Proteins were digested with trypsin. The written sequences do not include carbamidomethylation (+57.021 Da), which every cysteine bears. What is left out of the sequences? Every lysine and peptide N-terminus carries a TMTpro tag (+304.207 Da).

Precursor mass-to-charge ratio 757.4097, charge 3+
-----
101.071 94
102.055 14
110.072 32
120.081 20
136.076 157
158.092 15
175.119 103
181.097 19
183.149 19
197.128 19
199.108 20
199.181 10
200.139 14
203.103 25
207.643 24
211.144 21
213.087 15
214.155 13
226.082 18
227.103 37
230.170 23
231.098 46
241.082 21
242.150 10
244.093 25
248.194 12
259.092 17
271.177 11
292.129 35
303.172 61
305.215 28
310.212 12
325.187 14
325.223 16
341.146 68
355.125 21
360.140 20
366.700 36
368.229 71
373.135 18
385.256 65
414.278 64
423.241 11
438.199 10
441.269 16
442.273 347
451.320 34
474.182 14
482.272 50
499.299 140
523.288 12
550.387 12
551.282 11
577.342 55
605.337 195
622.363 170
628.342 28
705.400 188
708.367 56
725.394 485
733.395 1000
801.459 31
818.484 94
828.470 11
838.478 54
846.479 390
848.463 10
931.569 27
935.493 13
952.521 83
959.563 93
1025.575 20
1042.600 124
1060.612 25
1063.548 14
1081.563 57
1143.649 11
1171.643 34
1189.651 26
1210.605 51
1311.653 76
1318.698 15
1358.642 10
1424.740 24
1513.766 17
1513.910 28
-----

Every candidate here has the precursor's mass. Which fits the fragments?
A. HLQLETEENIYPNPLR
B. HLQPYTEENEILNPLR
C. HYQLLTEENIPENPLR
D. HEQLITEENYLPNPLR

Choice C, HYQLLTEENIPENPLR. Matched b and y ions by option: 4 for A, 4 for B, 20 for C and 4 for D.

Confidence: 0.99
Peak assignments: b3 (733.395), y6 (725.394), b4 (846.479), b1 (442.273), b2 (605.337), a3 (705.400), imm. Y (136.076), y4 (499.299), b6-H2O (1042.600), y1 (175.119), imm. Q (101.071), a4 (818.484), b5 (959.563), y8 (952.521), y11 (1311.653), y3-NH3 (368.229), PEN internal (341.146), y3 (385.256), a1 (414.278), b2++ (303.172), y9 (1081.563), y6-NH3 (708.367), a2 (577.342), y7 (838.478), y10 (1210.605), y4-NH3 (482.272), TE internal (231.098), PE internal (227.103), YQ internal (292.129), b7-H2O (1171.643), imm. H (110.072), y5 (628.342), tag ion (305.215), a5 (931.569), b7 (1189.651), b6 (1060.612), TE-CO internal (203.103), EN internal (244.093), y12 (1424.740), EE-H2O internal (241.082), IP internal (211.144), EEN-H2O internal (355.125), TEE internal (360.140), PE-CO internal (199.108), IP-CO internal (183.149), EN-H2O internal (226.082), EEN internal (373.135), EE internal (259.092), y1-NH3 (158.092), b8 (1318.698), TE-H2O internal (213.087), imm. E (102.055), TEEN internal (474.182), y9-H2O (1063.548), NIP internal (325.187), y8-NH3 (935.493), QL-CO internal (214.155), b4-H2O (828.470), y2-NH3 (271.177), PENPL internal (551.282), QL internal (242.150), PENP internal (438.199)